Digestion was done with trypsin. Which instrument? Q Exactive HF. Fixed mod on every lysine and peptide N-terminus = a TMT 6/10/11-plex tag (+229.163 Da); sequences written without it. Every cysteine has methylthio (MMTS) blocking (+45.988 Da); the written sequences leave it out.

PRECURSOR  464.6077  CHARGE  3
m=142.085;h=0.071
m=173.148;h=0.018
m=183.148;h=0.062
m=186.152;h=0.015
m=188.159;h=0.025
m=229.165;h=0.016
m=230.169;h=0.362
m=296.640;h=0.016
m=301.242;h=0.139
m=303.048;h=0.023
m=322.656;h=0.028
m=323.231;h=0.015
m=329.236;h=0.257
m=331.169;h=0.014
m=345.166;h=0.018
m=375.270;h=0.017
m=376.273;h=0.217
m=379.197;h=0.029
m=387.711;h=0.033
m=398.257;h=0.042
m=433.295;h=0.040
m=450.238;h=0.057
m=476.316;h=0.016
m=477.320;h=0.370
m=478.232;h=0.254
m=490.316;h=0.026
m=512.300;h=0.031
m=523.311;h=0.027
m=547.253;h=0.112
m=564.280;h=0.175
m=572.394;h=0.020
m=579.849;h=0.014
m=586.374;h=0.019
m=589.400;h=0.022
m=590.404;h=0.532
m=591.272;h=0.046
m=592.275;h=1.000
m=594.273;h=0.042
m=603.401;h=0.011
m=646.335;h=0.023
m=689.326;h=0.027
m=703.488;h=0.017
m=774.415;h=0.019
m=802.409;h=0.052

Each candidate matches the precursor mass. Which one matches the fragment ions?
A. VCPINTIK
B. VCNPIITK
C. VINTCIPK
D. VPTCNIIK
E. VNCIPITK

Option: B; peptide: VCNPIITK.

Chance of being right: 99%
What each peak is:
230.169,tag ion
301.242,a1
329.236,b1
376.273,y1
450.238,a2
477.320,y2
478.232,b2
564.280,a3
572.394,y3-H2O
590.404,y3
592.275,b3
689.326,b4
703.488,y4
774.415,a5
802.409,b5